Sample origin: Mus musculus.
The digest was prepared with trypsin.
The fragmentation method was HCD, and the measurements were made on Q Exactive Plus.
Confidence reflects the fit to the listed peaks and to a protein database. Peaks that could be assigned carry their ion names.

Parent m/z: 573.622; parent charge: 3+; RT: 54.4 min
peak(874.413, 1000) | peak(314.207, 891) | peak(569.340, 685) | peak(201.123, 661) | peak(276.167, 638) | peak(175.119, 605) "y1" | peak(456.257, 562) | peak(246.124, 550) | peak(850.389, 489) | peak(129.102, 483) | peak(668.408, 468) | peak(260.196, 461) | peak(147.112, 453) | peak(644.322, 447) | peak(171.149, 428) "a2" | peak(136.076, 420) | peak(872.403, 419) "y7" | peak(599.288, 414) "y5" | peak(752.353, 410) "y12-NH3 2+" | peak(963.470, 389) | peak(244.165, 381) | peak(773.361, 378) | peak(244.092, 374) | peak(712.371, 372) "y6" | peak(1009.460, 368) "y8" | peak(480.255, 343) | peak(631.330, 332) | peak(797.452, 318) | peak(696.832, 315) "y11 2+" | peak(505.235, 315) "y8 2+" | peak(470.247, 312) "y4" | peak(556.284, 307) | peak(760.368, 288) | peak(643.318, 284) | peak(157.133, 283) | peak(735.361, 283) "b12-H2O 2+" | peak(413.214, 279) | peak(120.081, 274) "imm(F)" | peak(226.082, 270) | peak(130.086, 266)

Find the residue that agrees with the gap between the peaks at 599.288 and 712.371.
Difference 113.083, in line with leucine or isoleucine (L/I) (residue mass 113.084).

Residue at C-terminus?
Arginine [R].

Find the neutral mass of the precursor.
1717.844 Da. Working: subtract the proton mass 1.00728 from the m/z, then multiply by 3.

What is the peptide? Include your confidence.
VVQHFVHC[+57.0215]IETHGR 0.99

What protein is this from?
Inositol 1,4,5-trisphosphate-gated calcium channel ITPR1 (Itpr1, P11881), residues 1291 to 1304; number of other genes with the same peptide: 1.

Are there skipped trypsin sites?
No, none.

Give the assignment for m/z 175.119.
The peak at m/z 175.119 is assigned to y1, which represents the last residue (R), charge 1+.

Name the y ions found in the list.
y1, y4, y5, y6, y7, y8 and y11.